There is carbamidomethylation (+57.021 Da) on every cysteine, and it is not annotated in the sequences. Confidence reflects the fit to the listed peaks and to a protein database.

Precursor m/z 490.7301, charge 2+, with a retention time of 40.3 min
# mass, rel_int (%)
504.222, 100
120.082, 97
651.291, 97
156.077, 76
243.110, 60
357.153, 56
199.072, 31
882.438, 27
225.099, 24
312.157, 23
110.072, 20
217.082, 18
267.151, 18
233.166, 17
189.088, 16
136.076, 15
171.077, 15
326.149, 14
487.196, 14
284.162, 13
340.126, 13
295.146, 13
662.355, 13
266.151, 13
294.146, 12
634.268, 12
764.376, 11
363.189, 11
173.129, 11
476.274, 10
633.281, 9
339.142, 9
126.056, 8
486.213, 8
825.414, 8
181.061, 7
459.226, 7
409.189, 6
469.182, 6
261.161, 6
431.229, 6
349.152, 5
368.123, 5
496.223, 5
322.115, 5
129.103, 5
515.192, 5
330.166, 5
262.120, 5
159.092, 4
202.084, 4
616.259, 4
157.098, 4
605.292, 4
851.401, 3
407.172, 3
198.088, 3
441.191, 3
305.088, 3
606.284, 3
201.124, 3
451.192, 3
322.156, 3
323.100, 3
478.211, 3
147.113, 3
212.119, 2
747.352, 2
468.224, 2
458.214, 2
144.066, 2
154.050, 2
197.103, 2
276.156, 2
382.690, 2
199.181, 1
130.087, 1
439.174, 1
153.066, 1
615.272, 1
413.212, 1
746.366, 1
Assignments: 110.072 -> imm H, 120.082 -> imm F, 156.077 -> y1, 173.129 -> int. SI-CO, 189.088 -> a2, 199.072 -> b2-H2O, 201.124 -> int. SI, 202.084 -> int. NS, 217.082 -> b2, 225.099 -> y2-H2O, 233.166 -> int. IF-CO, 243.110 -> y2, 261.161 -> int. IF, 262.120 -> int. FN, 267.151 -> int. FF-CO, 295.146 -> int. FF, 312.157 -> b3-H2O, 326.149 -> y5(2+), 330.166 -> b3, 339.142 -> y3-H2O, 340.126 -> y3-NH3, 349.152 -> int. FNS, 357.153 -> y3, 382.690 -> y6(2+), 409.189 -> int. FFN, 459.226 -> b4-H2O, 486.213 -> y4-H2O, 487.196 -> y4-NH3, 496.223 -> int. FFNS, 504.222 -> y4, 633.281 -> y5-H2O, 634.268 -> y5-NH3, 651.291 -> y5, 746.366 -> y6-H2O, 747.352 -> y6-NH3, 764.376 -> y6, 851.401 -> y7
Best match: ESIFFNSH, probability 0.99
Calculated mass: 979.4399 Da
Mass error: +5.8 ppm
Cleavages seen: 7 of 7
Organism: Homo sapiens
Stretches of unproven order: none

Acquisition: The sample was obtained from Homo sapiens. Fragmented by HCD.